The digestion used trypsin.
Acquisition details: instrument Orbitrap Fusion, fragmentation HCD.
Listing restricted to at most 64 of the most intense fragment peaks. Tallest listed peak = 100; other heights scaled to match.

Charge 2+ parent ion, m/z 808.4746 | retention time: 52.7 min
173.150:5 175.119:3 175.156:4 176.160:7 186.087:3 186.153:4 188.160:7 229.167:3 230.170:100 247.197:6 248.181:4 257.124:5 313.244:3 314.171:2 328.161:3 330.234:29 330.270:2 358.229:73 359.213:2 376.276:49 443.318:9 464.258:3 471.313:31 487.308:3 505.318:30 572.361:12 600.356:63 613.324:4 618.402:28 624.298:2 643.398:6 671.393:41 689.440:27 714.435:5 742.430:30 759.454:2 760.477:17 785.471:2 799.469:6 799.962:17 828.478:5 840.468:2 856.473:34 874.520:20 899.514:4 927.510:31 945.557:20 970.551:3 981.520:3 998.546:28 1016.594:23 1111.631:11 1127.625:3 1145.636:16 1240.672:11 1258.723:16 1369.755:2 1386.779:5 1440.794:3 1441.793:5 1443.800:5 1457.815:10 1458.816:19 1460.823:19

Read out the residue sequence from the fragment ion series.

Neutral mass 1614.935 Da (precursor m/z 808.4746, 2+).

The y series goes from the C-terminus, and its starting value is water plus a proton (19.018):
y1 376.276: +357.258 = K(+229.16)
y2 505.318: +129.042 = E
y3 618.402: +113.084 = L/I
y4 689.440: +71.038 = A
y5 760.477: +71.037 = A
y6 874.520: +114.043 = N
y7 945.557: +71.037 = A
y8 1016.594: +71.037 = A
y9 1145.636: +129.042 = E
y10 1258.723: +113.087 = L/I
Between the last y ion and the whole peptide (MH+): 357.22 = Q with the terminal +229.16

b series (read from the N-terminus; start 1.007, a proton):
b1 358.229: +357.222 = Q with the terminal +229.16
b2 471.313: +113.084 = L/I
b3 600.356: +129.043 = E
b4 671.393: +71.037 = A
b5 742.430: +71.037 = A
b6 856.473: +114.043 = N
b7 927.510: +71.037 = A
b8 998.546: +71.036 = A
b9 1111.631: +113.085 = L/I
b10 1240.672: +129.041 = E
Remaining mass between the last b ion and MH+ - H2O: 357.26 = K(+229.16)

The peptide assignment is [+229.1629]-QLEAANAALEK[+229.1629], for which the calculated mass is 1614.935 Da. These steps cannot tell L from I.

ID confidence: high
Peak annotations:
cleaved tag	230.170
b1	358.229
b3	600.356
y1	376.276
b4	671.393
b6	856.473
b2	471.313
b7	927.510
y2	505.318
b5	742.430
a1	330.234
b8	998.546
y3	618.402
y4	689.440
y8	1016.594
y6	874.520
y7	945.557
y5	760.477
prec-17^2+	799.962
y10	1258.723
y9	1145.636
a3	572.361
b9	1111.631
b10	1240.672
a2	443.318
prec-18^2+	799.469
a4	643.398
a5	714.435
AAN internal	257.124
a6	828.478
a7	899.514
y2-18	487.308
b8-17	981.520
y9-18	1127.625
AANA internal	328.161
a8	970.551
AN internal	186.087
LEA internal	314.171